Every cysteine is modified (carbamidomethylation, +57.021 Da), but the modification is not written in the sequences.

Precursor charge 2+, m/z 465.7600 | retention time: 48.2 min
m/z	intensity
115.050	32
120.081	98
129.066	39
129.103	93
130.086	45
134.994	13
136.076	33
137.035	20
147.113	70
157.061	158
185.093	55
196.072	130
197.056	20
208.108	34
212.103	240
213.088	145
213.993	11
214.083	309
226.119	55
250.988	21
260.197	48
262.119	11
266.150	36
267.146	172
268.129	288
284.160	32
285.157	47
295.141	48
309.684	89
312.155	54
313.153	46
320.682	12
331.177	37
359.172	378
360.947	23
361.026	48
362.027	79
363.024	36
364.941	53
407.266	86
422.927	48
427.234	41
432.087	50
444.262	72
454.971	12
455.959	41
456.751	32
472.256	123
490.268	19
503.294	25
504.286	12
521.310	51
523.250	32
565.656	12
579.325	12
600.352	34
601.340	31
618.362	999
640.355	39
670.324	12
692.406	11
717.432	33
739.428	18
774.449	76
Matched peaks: 147.113 is y1; 260.197 is y2; 407.266 is y3; 521.310 is y4; 618.362 is y5; 309.684 is y5++; 717.432 is y6; 774.449 is y7; 157.061 is b1; 214.083 is b2; 313.153 is b3; 129.103 is y1-H2O; 130.086 is y1-NH3; 504.286 is y4-NH3; 601.340 is y5-NH3; 196.072 is b2-H2O; 197.056 is b2-NH3; 295.141 is b3-H2O; 129.066 is a1; 285.157 is a3; 456.751 is prec-H2O++; 212.103 is internal PN; 262.119 is internal NF; 359.172 is internal PNF; 472.256 is internal PNFL; 120.081 is imm. F
Call: (+42.01)-NGVPNFLK
Reliability: very likely, 90%
Mods: acetylation on the N-terminus | Molecular formula: C43H67N11O12 | Monoisotopic mass: 929.4971 Da | Precursor error: +9.0 ppm | Cleavages seen: 7 of 7 | Protein match: Phosphatidylcholine transfer protein (PCTP, Q9UKL6) | Neutral mass: 929.505 Da

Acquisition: The sample analysed here came from Homo sapiens. The sample was digested using trypsin. Peptides were fragmented with HCD.